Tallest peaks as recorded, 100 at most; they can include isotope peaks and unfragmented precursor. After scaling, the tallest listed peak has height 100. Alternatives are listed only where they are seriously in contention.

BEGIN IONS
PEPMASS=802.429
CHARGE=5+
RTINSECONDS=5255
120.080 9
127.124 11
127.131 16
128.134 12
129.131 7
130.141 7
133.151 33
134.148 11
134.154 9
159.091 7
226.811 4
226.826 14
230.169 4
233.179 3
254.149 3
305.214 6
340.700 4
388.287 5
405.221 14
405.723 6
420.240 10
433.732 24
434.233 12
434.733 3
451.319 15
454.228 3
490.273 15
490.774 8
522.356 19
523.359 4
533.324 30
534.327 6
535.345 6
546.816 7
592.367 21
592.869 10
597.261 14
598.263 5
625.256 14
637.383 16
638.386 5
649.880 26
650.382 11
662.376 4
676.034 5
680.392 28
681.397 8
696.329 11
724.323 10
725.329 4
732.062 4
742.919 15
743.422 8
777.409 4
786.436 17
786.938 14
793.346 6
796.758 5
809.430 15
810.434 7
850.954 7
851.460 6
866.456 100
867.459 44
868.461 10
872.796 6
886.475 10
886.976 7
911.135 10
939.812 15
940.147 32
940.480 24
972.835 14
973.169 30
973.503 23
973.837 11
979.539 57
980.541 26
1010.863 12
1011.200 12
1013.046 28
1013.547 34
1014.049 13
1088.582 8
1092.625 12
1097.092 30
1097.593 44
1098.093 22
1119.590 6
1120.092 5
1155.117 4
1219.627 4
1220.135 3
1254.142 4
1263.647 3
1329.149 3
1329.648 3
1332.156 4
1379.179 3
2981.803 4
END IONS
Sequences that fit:
  (+304.21)-DLFEGLLVSDLDGHPAPGVAESWDNK(+304.21)DAK(+304.21) (very strong, 99%)
PTMs: a TMTpro tag on the N-terminus, a TMTpro tag on K26 and a TMTpro tag on K29; Molecular formula: C161[13C]21H282N38[15N]6O56; Calculated monoisotopic mass: 4007.1098 Da; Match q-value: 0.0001; Order not shown by the fragments: S9-G13, P15-A16, P17-V19
Peak labels: b5 = 866.456 | b6 = 979.539 | b5 M+1 = 867.459 | y15^2 M+1 = 1097.593 | y13^2 M+1 = 1013.547 | tag reporter = 133.151 | y21^3 M+1 = 940.147 | b2 = 533.324 | y15^2 = 1097.092 | y22^3 M+1 = 973.169 | y13^2 = 1013.046 | b3 = 680.392 | y6^2 = 649.880 | b6 M+1 = 980.541 | y21^3 M+2 = 940.480 | y22^3 M+2 = 973.503 | y15^2 M+2 = 1098.093 | y5^2 = 592.367 | y2 = 522.356 | y8^2 = 786.436 | y3 = 637.383 | tag reporter = 127.131 | y7^2 = 742.919 | b4 = 809.430 | y21^3 = 939.812 | y1 = 451.319 | y22^3 = 972.835 | y8^2 M+1 = 786.938 | y13^2 M+2 = 1014.049 | b7 = 1092.625 | tag reporter = 128.134 | y6^2 M+1 = 650.382 | y22^3 M+3 = 973.837 | tag reporter = 134.148 | tag reporter = 127.124 | y5^2 M+1 = 592.869 | b1 = 420.240 | b5 M+2 = 868.461 | y10^2 = 886.475 | tag reporter = 134.154 | imm F = 120.080 | b3 M+1 = 681.397 | y15-17^2 = 1088.582 | y7^2 M+1 = 743.422 | y9^2 = 850.954 | b4 M+1 = 810.434 | imm W = 159.091 | tag reporter = 129.131 | tag reporter = 130.141 | y10^2 M+1 = 886.976 | y9^2 M+1 = 851.460 | b2 M+1 = 534.327 | intact tag = 305.214 | y4^2 = 535.345 | y3 M+1 = 638.386 | b3-18 = 662.376 | y2 M+1 = 523.359 | y16^3 = 777.409 | internal PGV = 254.149 | internal PGVAE = 454.228

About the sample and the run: Proteins were proteolysed with trypsin. Note that the instrument was Orbitrap Fusion Lumos.